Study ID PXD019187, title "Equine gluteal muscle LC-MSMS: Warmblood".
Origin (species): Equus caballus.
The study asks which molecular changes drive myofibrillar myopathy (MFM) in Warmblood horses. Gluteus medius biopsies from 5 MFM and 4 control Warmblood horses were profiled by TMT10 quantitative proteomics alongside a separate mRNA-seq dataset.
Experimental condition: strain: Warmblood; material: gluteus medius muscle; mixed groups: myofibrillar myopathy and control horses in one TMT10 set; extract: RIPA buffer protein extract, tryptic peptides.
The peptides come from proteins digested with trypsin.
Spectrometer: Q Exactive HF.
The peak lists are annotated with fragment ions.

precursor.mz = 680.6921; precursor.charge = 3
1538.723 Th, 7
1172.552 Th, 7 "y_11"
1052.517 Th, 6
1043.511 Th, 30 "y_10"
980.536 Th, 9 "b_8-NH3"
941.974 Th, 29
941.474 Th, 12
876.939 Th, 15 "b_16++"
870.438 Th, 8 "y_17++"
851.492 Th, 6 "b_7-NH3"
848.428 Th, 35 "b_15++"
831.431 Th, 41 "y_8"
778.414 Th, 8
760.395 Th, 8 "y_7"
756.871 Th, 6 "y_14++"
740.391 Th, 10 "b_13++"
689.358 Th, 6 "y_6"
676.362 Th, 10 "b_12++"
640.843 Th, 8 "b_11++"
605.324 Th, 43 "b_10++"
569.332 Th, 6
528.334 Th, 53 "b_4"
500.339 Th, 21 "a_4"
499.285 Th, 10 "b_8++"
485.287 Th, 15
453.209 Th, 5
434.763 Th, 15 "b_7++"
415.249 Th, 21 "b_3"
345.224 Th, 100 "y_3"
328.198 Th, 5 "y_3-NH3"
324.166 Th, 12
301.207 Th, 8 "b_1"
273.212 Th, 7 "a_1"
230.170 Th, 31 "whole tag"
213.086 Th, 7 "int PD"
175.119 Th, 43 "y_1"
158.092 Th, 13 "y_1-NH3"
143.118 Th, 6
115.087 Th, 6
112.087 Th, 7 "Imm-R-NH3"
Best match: [+229.1629]-AGGIPSREPDAAQTDGLR
Confidence: confident
Mods: a TMT 6/10/11-plex tag on the N-terminus; Formula: C82[13C]4H143N26[15N]O30; Calculated mass: 2039.0599 Da; Matched intensity: 84%; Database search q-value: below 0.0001; Source protein: Synaptopodin-2 (SYNPO2, F6QCJ5); Position in protein: 514-531; Organism: Equus caballus; Observed mass: 2039.054 Da